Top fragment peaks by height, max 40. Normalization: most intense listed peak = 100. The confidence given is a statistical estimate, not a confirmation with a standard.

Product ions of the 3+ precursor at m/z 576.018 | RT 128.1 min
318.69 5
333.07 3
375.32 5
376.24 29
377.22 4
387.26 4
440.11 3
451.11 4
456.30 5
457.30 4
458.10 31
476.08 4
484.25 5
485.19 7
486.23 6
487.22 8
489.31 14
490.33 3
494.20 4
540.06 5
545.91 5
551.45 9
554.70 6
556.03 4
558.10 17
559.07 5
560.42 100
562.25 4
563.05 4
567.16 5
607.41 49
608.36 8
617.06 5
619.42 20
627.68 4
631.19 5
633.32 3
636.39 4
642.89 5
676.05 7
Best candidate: LLGPLLPASDLM[+15.9949]LK[+229.1629] (99%)
Formula: C77[13C]4H141N16[15N]O21S | Calculated mass: 1725.0313 Da | Bond coverage: 4 of 13 | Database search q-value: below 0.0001 | Protein match: Glucocorticoid-induced transcript 1 protein (GLCCI1, Q86VQ1) | Neutral mass: 1725.032 Da
Assigned peaks: 560.42: y8²⁺, 607.41: b6, 376.24: y1, 619.42: b12²⁺ or y3-NH3, 489.31: y2, 551.45: y8-H2O²⁺, 608.36: b6 iso1, 636.39: y3, 377.22: y1 iso1, 490.33: y2 iso1

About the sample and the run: Organism: Homo sapiens. Recorded for this sample: strain: SH-SY5Y; material: cell lysate; extract: streptavidin enrichment of probe-labelled proteins. The proteins were cleaved with trypsin. Recorded with CID fragmentation (instrument: Orbitrap Fusion Lumos). Fragment m/z values are accurate only to about 0.5.